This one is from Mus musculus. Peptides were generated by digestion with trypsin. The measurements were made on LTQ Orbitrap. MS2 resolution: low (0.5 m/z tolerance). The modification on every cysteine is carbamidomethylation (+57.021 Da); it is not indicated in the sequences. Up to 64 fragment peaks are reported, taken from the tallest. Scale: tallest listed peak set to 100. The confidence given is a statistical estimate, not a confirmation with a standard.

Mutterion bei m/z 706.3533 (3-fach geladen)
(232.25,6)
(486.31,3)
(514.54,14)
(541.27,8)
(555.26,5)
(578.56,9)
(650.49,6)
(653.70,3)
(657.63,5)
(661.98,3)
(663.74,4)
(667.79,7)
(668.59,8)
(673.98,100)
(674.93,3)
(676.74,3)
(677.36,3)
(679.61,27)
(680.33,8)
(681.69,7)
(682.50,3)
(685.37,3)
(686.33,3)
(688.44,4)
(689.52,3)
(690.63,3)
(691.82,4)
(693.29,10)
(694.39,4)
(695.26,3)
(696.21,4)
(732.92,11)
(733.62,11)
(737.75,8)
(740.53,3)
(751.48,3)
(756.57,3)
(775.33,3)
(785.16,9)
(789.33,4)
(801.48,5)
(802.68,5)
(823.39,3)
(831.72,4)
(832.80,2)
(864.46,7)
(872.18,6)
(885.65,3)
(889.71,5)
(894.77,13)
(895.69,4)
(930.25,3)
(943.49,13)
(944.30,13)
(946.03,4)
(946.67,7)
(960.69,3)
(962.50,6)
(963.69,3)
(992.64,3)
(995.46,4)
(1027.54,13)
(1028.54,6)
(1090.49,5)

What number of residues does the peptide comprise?
18 residues.

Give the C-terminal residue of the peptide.
It is arginine (R).

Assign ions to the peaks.
y2 +GR 232.25, y5 +GHD 541.27, y7 +FI 801.48, y9 +PE 1027.54, y9²⁺ 514.54, y10²⁺ +K 578.56, b4 486.31, b8 962.50, b9 +K 1090.49, b16²⁺ 943.49, y17-H3PO4²⁺ 946.03, b7-H3PO4 751.48, b8-H3PO4 864.46, b8-H2O 944.30, b9-H3PO4 992.64, b16-H3PO4²⁺ 894.77, p-H3PO4³⁺ 673.98, b8+i 963.69, y9+i 1028.54

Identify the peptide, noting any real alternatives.
KLDES(ph)PVLKPEFIGHDGR (prob. 0.99)

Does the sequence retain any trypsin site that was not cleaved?
The count is 1, after K1.

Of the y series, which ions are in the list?
y2, y5, y7, y9 and y10.